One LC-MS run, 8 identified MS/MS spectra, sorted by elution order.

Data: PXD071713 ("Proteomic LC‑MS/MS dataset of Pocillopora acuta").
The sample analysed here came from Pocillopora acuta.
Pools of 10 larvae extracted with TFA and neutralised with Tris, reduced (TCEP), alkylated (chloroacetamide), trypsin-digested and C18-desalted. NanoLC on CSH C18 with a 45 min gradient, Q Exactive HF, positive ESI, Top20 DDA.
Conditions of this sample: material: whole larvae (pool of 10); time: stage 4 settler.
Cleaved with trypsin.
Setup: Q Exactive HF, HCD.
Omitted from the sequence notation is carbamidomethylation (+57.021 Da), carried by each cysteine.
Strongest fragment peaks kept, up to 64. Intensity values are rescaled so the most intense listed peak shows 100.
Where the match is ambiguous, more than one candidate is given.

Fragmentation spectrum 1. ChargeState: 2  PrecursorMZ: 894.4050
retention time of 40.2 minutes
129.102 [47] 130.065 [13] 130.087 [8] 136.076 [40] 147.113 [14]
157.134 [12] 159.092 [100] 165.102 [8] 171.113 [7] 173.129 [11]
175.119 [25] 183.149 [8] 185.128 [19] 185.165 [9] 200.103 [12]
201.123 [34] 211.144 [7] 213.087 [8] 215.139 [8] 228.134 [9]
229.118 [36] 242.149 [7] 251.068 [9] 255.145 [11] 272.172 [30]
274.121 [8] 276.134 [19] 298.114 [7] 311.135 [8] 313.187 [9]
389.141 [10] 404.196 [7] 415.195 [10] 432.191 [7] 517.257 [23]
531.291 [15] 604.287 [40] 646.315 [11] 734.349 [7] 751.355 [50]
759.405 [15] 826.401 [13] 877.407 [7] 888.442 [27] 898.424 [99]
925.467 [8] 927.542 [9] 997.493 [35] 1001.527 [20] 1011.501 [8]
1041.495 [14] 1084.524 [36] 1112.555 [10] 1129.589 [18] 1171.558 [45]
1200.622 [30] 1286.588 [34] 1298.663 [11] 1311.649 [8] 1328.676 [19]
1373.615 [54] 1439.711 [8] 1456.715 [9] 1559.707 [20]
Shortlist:
* VEWSDSSVFFSGGMPR (99%)
Ions assigned: 175.119 (y1); 272.172 (y2); 517.257 (y5); 604.287 (y6); 751.355 (y7); 898.424 (y8); 997.493 (y9); 1084.524 (y10); 1171.558 (y11); 1286.588 (y12); 1373.615 (y13); 1559.707 (y14); 229.118 (b2); 415.195 (b3); 255.145 (y2-NH3); 201.123 (a2); 274.121 (WS internal); 159.092 (immonium W)

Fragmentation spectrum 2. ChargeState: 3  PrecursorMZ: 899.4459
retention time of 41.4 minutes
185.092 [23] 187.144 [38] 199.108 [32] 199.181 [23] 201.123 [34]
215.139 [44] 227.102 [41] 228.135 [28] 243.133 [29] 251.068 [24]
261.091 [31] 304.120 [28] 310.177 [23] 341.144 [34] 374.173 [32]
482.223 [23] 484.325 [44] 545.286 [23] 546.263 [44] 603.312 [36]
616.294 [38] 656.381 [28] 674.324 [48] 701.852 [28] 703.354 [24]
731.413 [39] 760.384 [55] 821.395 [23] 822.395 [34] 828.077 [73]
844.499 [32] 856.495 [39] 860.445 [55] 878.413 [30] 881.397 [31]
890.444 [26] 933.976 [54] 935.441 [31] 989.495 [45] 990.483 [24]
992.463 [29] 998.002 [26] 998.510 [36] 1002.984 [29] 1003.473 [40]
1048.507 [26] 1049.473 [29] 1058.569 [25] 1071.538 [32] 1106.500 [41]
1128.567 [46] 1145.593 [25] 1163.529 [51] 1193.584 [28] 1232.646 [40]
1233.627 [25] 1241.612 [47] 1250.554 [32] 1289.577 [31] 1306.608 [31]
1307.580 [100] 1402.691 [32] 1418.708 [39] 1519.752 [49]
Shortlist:
* LTPENFQFSITGESSDVLKEAVER (90%)
Ions assigned: 603.312 (y5); 731.413 (y6); 844.499 (y7); 1058.569 (y9); 1232.646 (y11); 1418.708 (y13); 1519.752 (y14); 760.384 (y14^2); 860.445 (y16^2); 933.976 (y17^2); 998.002 (y18^2); 1071.538 (y19^2); 1128.567 (y20^2); 1241.612 (y22^2); 828.077 (y22^3); 215.139 (b2); 989.495 (y18-NH3^2); 187.144 (a2); 341.144 (PEN internal); 998.510 (y18^2 iso1)

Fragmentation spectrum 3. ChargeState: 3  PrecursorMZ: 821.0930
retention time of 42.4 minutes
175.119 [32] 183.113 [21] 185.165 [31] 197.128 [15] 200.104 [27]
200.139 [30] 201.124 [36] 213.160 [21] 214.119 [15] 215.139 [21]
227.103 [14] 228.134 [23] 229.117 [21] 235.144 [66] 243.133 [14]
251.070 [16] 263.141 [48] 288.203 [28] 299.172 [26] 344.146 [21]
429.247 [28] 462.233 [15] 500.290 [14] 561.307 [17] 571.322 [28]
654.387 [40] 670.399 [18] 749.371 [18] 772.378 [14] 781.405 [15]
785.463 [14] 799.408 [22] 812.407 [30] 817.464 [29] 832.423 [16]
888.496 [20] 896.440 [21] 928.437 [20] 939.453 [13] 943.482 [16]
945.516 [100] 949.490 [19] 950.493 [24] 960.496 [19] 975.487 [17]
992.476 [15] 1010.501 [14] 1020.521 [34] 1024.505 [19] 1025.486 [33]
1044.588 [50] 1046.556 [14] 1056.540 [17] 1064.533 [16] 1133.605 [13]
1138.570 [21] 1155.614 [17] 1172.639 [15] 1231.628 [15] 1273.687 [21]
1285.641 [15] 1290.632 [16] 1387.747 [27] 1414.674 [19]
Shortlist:
* YVAQVLDGEVNTQVGAFVSSHLK (99%)
Ions assigned: 571.322 (y5); 670.399 (y6); 817.464 (y7); 888.496 (y8); 945.516 (y9); 1044.588 (y10); 1172.639 (y11); 1273.687 (y12); 1387.747 (y13); 263.141 (b2); 462.233 (b4); 561.307 (b5); 975.487 (b9); 1155.614 (y11-NH3); 799.408 (y15-H2O^2); 772.378 (b7-NH3); 1056.540 (b10-H2O); 235.144 (a2); 228.134 (VGA internal); 299.172 (VAQ internal)

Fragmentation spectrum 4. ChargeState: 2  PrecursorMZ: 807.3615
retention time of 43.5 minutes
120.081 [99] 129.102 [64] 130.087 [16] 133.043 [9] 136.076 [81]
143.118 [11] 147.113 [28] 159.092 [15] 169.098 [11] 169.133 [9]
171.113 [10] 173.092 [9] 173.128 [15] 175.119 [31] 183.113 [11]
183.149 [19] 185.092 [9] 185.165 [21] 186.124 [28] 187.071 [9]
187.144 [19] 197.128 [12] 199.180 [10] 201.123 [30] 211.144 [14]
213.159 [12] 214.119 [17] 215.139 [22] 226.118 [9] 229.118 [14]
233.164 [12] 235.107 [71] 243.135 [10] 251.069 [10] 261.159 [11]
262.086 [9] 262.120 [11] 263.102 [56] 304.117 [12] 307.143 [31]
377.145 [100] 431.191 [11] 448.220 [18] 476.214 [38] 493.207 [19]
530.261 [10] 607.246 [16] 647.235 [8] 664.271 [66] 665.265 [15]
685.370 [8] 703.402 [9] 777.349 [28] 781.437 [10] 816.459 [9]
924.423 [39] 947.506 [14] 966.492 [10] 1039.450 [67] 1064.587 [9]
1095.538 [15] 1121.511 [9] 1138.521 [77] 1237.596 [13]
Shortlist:
* DFNVVDFLGNGECK (90%)
Ions assigned: 147.113 (y1); 307.143 (y2); 493.207 (y4); 607.246 (y5); 664.271 (y6); 777.349 (y7); 924.423 (y8); 1039.450 (y9); 1138.521 (y10); 1237.596 (y11); 263.102 (b2); 377.145 (b3); 476.214 (b4); 129.102 (y1-H2O); 130.087 (y1-NH3); 235.107 (a2); 448.220 (a4); 143.118 (LG-CO internal); 171.113 (LG internal); 186.124 (NV-CO internal); 187.071 (GE internal); 214.119 (NV internal); 233.164 (FL-CO internal); 261.159 (FL internal); 262.120 (FN internal); 120.081 (immonium F); 133.043 (immonium C(cam))

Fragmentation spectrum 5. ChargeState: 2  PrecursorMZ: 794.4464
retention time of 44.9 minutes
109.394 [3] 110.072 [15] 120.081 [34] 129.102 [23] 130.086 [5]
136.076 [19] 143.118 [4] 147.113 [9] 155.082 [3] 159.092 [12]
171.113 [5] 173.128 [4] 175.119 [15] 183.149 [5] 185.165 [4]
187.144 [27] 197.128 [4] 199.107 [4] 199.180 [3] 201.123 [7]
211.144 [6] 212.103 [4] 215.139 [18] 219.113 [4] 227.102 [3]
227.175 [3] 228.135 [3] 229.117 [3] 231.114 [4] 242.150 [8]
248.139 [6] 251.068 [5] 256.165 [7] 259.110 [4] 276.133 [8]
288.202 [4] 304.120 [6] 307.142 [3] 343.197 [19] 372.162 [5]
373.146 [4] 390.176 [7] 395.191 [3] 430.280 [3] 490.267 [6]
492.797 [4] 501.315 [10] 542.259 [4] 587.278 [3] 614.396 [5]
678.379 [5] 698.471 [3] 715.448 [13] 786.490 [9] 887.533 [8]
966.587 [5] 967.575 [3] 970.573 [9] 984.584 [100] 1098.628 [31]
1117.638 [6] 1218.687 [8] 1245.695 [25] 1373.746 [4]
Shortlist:
* TLQFNPTATIAAALR (99%)
Ions assigned: 175.119 (y1); 288.202 (y2); 430.280 (y4); 501.315 (y5); 614.396 (y6); 715.448 (y7); 786.490 (y8); 887.533 (y9); 984.584 (y10); 492.797 (y10^2); 1098.628 (y11); 1245.695 (y12); 1373.746 (y13); 215.139 (b2); 343.197 (b3); 490.267 (b4); 678.379 (y13-H2O^2); 197.128 (b2-H2O); 587.278 (b5-NH3); 187.144 (a2); 171.113 (PT-CO internal); 199.107 (PT internal); 212.103 (NP internal); 242.150 (LQ internal); 248.139 (QF-CO internal); 256.165 (IAA internal); 276.133 (QF internal); 390.176 (QFN internal); 120.081 (immonium F)

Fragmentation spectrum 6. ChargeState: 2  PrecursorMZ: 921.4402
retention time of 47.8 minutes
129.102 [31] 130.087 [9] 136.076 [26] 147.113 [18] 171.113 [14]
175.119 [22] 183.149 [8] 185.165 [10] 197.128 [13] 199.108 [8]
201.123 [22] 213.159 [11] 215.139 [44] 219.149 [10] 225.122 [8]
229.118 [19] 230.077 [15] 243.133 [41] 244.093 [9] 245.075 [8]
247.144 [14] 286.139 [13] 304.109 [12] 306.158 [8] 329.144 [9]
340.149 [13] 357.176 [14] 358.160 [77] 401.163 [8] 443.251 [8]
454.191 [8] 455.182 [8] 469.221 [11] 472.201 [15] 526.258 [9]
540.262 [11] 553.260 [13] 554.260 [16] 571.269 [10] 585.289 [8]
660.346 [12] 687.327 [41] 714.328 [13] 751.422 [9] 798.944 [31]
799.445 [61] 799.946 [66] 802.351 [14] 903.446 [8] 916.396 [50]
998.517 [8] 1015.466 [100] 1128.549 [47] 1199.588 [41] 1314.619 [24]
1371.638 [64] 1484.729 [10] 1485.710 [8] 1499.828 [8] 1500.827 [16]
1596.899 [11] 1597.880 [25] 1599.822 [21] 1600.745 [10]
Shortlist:
* LEDLGDAIVNDFAYMR (99%)
Ions assigned: 175.119 (y1); 306.158 (y2); 469.221 (y3); 540.262 (y4); 687.327 (y5); 802.351 (y6); 916.396 (y7); 1015.466 (y8); 1128.549 (y9); 1199.588 (y10); 1314.619 (y11); 1371.638 (y12); 1484.729 (y13); 243.133 (b2); 358.160 (b3); 714.328 (b7); 225.122 (b2-H2O); 340.149 (b3-H2O); 215.139 (a2); 171.113 (LG internal); 185.165 (IV-CO internal); 201.123 (DL-CO internal); 213.159 (IV internal); 229.118 (DL internal); 230.077 (ND internal); 244.093 (GDA internal); 245.075 (ED internal); 286.139 (DLG internal); 329.144 (VND internal); 357.176 (LGDA internal); 401.163 (DLGD internal); 136.076 (immonium Y)

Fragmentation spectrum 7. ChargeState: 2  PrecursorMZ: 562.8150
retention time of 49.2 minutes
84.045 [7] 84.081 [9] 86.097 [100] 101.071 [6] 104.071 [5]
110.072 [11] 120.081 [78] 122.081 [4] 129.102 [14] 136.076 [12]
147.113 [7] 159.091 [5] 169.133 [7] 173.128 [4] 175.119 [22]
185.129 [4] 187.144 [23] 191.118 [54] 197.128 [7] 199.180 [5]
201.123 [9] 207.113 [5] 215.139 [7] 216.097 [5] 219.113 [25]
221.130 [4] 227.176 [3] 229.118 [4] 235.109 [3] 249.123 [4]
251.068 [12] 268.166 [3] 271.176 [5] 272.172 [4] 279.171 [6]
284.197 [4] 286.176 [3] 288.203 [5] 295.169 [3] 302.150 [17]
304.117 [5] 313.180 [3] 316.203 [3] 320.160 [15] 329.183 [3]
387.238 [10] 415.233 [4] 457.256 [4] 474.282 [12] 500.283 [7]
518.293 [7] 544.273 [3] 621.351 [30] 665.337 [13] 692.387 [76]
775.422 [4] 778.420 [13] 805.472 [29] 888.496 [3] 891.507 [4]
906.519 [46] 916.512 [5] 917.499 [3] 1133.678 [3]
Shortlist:
* AFTIAFWLR (99%)
Ions assigned: 175.119 (y1); 288.203 (y2); 474.282 (y3); 621.351 (y4); 692.387 (y5); 805.472 (y6); 906.519 (y7); 219.113 (b2); 320.160 (b3); 271.176 (y2-NH3); 457.256 (y3-NH3); 518.293 (y8-H2O^2); 302.150 (b3-H2O); 415.233 (b4-H2O); 191.118 (a2); 185.129 (IA internal); 187.144 (TI-CO internal); 197.128 (TI-H2O internal); 215.139 (TI internal); 221.130 (FT-CO internal); 249.123 (FT internal); 268.166 (TIA-H2O internal); 286.176 (TIA internal); 86.097 (immonium L/I); 120.081 (immonium F); 159.091 (immonium W)

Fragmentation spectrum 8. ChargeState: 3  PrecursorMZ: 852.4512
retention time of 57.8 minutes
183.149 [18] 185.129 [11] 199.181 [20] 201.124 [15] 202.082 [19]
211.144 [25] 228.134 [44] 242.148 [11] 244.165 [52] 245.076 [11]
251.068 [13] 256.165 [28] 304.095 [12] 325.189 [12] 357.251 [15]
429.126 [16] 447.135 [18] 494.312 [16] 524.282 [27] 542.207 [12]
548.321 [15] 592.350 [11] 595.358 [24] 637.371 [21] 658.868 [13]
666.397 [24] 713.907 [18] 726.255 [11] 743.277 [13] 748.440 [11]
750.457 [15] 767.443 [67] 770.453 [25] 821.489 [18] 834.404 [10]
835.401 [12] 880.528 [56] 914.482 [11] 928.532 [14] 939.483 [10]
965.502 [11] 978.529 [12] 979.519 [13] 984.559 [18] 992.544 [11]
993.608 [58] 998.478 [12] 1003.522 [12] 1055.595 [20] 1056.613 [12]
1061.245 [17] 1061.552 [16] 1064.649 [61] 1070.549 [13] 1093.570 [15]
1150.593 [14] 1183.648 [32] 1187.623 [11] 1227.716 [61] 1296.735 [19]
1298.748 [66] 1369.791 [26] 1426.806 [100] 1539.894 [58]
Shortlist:
* AAINSDEDSILGAAYALLTATHLPK (99%)
Ions assigned: 244.165 (y2); 357.251 (y3); 494.312 (y4); 595.358 (y5); 666.397 (y6); 767.443 (y7); 880.528 (y8); 993.608 (y9); 1064.649 (y10); 1227.716 (y11); 1298.748 (y12); 1369.791 (y13); 1426.806 (y14); 713.907 (y14^2); 1539.894 (y15); 770.453 (y15^2); 992.544 (y19^2); 1093.570 (y21^2); 1150.593 (y22^2); 256.165 (b3); 325.189 (y6-NH3^2); 183.149 (LP-CO internal); 185.129 (AI internal); 201.124 (SI internal); 202.082 (NS internal); 211.144 (LP internal); 228.134 (IN internal); 242.148 (LGA internal); 245.076 (DE internal); 447.135 (SDED internal)